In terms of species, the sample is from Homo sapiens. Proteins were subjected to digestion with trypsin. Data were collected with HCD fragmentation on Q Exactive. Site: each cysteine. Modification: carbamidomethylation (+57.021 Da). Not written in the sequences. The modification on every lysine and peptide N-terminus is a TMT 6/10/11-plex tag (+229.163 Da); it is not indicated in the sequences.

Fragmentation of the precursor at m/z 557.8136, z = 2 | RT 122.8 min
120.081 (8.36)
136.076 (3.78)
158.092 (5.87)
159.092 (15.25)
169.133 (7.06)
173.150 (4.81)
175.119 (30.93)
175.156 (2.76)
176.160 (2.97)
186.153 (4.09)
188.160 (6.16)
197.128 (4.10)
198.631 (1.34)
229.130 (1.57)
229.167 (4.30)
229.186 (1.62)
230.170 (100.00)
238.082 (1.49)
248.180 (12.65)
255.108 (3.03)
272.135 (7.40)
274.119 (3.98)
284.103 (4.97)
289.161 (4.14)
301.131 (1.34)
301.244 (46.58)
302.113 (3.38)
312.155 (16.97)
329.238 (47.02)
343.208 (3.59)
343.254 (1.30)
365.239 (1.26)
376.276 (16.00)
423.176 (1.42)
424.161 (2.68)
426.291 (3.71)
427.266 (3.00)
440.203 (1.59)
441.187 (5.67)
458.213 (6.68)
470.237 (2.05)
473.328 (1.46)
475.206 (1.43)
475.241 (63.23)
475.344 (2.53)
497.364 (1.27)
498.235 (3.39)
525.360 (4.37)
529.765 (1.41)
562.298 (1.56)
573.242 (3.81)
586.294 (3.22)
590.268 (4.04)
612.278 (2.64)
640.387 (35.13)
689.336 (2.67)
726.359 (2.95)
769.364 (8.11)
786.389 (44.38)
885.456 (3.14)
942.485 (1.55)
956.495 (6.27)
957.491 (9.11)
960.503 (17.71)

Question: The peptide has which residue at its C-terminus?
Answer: R = arginine.

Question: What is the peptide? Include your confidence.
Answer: VPVDWNR
Confidence in the match: near certain

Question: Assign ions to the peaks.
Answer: whole tag 230.170 | y3 475.241 | b1 329.238 | a1 301.244 | y6 786.389 | b4 640.387 | y1 175.119 | int PVD 312.155 | imm W 159.092 | y6-NH3 769.364 | y2-NH3 272.135 | int PV-CO 169.133 | y3-NH3 458.213 | y1-NH3 158.092 | b3 525.360 | y2 289.161 | int PV 197.128 | y4 590.268 | int DW-CO 274.119 | y4-NH3 573.242 | b2 426.291 | int PVDW 498.235 | int DW 302.113 | y5 689.336 | int PVDWN 612.278 | int WN 301.131 | a3 497.364

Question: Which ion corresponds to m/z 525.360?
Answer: m/z 525.360, ion b3, the first 3 residues (VPV), charge 1+.

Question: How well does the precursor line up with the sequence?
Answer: Error in ppm: -0.7 (calculated m/z 557.8140).